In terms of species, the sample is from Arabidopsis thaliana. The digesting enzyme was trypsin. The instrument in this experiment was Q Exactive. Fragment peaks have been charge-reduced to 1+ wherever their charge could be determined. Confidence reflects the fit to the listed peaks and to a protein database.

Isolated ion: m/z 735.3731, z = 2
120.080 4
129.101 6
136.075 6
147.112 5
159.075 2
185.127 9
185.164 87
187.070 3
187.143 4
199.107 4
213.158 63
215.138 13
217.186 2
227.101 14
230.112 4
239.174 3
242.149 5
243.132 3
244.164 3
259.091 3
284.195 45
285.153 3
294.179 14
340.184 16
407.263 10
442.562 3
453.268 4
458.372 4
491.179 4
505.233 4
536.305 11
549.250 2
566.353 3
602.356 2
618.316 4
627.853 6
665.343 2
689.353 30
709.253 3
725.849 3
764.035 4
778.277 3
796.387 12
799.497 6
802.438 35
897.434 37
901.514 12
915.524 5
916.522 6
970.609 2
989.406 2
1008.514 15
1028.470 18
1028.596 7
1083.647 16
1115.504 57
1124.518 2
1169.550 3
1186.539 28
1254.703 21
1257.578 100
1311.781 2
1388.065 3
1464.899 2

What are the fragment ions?
147.112 -> y1; 294.179 -> y2; 407.263 -> y3; 536.305 -> y4; 665.343 -> y5; 796.387 -> y6; 897.434 -> y7; 1028.470 -> y8; 1115.504 -> y9; 1186.539 -> y10; 1257.578 -> y11; 213.158 -> b2; 284.195 -> b3; 129.101 -> y1-18; 549.250 -> y9-18^2; 185.164 -> a2; 159.075 -> internal AS; 185.127 -> internal LA; 215.138 -> internal EI-28; 230.112 -> internal AAS; 243.132 -> internal EI; 259.091 -> internal EE; 491.179 -> internal TMEE; 120.080 -> imm F

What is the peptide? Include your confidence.
VLAASMTMEEIFK
Est. probability: 0.99

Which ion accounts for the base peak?
The ion observed at m/z 1257.578 is y11. It represents the last 11 residues (AASMTMEEIFK), charge 1+.

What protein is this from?
Flotillin-like protein 1 (FLOT1, Q501E6), residues 108 to 120; number of other genes with the same peptide: 3.